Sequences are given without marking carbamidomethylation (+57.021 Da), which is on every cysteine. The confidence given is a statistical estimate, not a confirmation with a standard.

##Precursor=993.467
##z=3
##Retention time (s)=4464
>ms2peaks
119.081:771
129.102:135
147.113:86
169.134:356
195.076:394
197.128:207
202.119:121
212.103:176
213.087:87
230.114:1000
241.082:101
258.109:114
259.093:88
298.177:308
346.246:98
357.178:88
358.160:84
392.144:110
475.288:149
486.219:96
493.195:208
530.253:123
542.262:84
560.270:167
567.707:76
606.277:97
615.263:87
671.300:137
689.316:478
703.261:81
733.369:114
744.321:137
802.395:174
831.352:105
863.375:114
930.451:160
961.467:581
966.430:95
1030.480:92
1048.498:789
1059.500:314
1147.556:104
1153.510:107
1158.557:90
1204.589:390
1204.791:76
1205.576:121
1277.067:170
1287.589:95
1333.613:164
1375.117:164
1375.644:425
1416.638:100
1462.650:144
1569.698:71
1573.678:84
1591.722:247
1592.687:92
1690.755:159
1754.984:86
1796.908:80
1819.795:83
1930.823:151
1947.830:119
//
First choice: TQPVTFDEIQEVEEEGVSPMEEEKAK
P(correct): 99%
Chemical formula: C127H200N30O50S; Theoretical neutral mass: 2977.3750 Da; Explained intensity: 66%; Bonds covered: 15 of 25; From protein: Uncharacterized protein C11orf96 (C11orf96, Q7Z7L8); Position in protein: 55-80; Protein's organism: Homo sapiens; Measured neutral mass: 2977.379 Da; Residues whose order the peaks leave open: T1-Q2, P3-V4, T5-Q10, P19-M20, K24-A25
Peak identities: 147.113 (y1), 346.246 (y3), 475.288 (y4), 733.369 (y6), 961.467 (y8), 1048.498 (y9), 1147.556 (y10), 1204.589 (y11), 1333.613 (y12), 1462.650 (y13), 1591.722 (y14), 1690.755 (y15), 1819.795 (y16), 1277.067 (y22^2+), 1375.117 (y24^2+), 230.114 (b2), 1416.638 (b25^2+), 129.102 (y1-H2O), 1030.480 (y9-H2O), 1573.678 (y14-H2O), 1930.823 (y17-NH3), 212.103 (b2-H2O), 213.087 (b2-NH3), 202.119 (a2), 169.134 (PV-CO internal), 197.128 (PV internal), 241.082 (EE-H2O internal), 258.109 (QE internal), 259.093 (EE internal), 298.177 (PVT internal), 357.178 (QEV internal), 358.160 (DEI internal), 392.144 (FDE internal), 486.219 (DEIQ internal), 493.195 (TFDE internal), 560.270 (PVTFD internal), 689.316 (PVTFDE internal), 744.321 (PMEEEK internal)

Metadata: The specimen is from Homo sapiens. Sample details: clinical group: histologically normal; time: adult; material: testis; extract: basic reversed-phase peptide fractionation; method: basic reversed-phase fractionation, LTQ Orbitrap Elite; fraction: 17. The protease here was trypsin. MS2 fragmentation method: HCD.